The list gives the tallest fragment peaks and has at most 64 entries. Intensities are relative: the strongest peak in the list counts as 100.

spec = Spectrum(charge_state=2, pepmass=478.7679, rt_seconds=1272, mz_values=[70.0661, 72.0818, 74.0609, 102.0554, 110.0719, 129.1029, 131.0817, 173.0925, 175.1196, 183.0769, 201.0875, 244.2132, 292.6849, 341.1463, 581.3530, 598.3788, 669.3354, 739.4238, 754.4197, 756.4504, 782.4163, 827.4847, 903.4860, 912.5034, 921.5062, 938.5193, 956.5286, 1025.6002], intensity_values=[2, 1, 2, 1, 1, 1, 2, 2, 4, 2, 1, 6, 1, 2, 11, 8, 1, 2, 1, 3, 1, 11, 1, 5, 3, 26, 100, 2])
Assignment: EAGTPGRLR, near certain, 99%
Error: +1.4 ppm | Intensity explained: 76% | Bond coverage: 5 of 8 | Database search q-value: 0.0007 | Protein match: Thioredoxin reductase 1, cytoplasmic (TXNRD1, Q16881) | Position in protein: 410-418 | Observed mass: 955.521 Da
Annotated peaks: immonium P 70.0661; immonium T 74.0609; a(1) 102.0554; a(2) 173.0925; y(1) 175.1196; b(2)-H2O 183.0769; b(2) 201.0875; b(4)-H2O 341.1463; y(5)-NH3 581.3530; y(5) 598.3788; b(7) 669.3354; y(7)-NH3 739.4238; a(8) 754.4197; y(7) 756.4504; b(8) 782.4163; y(8) 827.4847; precursor 956.5286

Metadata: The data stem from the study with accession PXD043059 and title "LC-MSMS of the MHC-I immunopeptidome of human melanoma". Biological source: Homo sapiens. Note that the peptides were measured with no protease digestion. Mass spectrometer used: orbitrap.